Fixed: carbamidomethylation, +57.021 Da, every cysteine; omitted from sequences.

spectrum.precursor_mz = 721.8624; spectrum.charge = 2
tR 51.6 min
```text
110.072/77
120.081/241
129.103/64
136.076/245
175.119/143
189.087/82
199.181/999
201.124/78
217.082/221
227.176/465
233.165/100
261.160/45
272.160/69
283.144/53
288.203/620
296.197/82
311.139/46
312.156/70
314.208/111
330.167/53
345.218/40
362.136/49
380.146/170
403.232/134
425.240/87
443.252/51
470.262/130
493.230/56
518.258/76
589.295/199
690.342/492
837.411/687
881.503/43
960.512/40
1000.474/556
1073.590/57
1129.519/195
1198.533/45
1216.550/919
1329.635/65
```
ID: LLSEYFTADDLR [99%]
Calculated monoisotopic mass: 1441.7089 Da | Mass error: +0.9 ppm | Share of listed intensity explained: 92% | Bonds covered: 11 of 11 | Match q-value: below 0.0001 | Protein match: Cobalt-precorrin-7 (C(5))-methyltransferase (GPY51_10590, A0A6L9JMC8) | Protein positions: 84-95 | Taxon: Photorhabdus laumondii
Peaks accounted for: {"175.119": "y1", "288.203": "y2", "403.232": "y3", "518.258": "y4", "589.295": "y5", "690.342": "y6", "837.411": "y7", "1000.474": "y8", "1129.519": "y9", "1216.550": "y10", "1329.635": "y11", "227.176": "b2", "314.208": "b3", "443.252": "b4", "1198.533": "y10-H2O", "296.197": "b3-H2O", "425.240": "b4-H2O", "199.181": "a2", "189.087": "int. SE-CO", "201.124": "int. LS", "217.082": "int. SE", "283.144": "int. YF-CO", "311.139": "int. YF", "312.156": "int. LSE-H2O", "330.167": "int. LSE", "362.136": "int. SEY-H2O", "380.146": "int. SEY", "493.230": "int. LSEY", "120.081": "F immonium", "136.076": "Y immonium"}

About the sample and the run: Sample species: Photorhabdus laumondii. The sample was digested using trypsin. Analysis was carried out on Q Exactive.